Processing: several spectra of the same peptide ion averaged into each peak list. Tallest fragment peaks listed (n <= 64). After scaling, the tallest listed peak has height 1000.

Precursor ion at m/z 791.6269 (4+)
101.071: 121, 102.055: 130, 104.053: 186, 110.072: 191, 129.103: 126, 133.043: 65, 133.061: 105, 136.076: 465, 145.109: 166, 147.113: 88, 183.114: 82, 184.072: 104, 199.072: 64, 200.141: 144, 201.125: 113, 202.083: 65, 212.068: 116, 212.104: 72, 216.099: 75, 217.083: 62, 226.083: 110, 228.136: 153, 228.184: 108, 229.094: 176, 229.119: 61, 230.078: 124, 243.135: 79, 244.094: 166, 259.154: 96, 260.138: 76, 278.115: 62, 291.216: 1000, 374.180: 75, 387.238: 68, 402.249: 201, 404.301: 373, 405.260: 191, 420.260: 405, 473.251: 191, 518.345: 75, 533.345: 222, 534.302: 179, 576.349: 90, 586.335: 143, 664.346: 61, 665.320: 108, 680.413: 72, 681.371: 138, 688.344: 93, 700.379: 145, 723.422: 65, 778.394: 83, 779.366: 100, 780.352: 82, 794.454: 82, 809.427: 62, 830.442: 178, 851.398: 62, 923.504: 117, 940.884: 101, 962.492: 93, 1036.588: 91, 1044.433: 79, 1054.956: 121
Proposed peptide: [iTRAQ4plex]-DNVLNTS[Phospho]LSSNNEQNC[Carbamidomethyl]IIENFIEK[iTRAQ4plex]
ID confidence: 40%
Alternatives: [iTRAQ4plex]-DNVLNT[Phospho]SLSSNNEQNC[Carbamidomethyl]IIENFIEK[iTRAQ4plex] (30%); [iTRAQ4plex]-DNVLNTSLS[Phospho]SNNEQNC[Carbamidomethyl]IIENFIEK[iTRAQ4plex] (15%); [iTRAQ4plex]-DNVLNTSLSS[Phospho]NNEQNC[Carbamidomethyl]IIENFIEK[iTRAQ4plex] (15%)
The peaks do not settle the modification site.
Identified fragments for the first candidate:
ion	m/z
imm(Q)	101.071
imm(E)	102.055
imm(C(cam))	133.043
intact tag	145.109
b1	260.138
y1	291.216
b2	374.180
y2-H2O	402.249
y2	420.260
b3	473.251
y3	533.345
b4	586.335
y4	680.413
b5	700.379
y5	794.454
y6	923.504
y7	1036.588

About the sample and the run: Species: Plasmodium falciparum. Fragmented by HCD.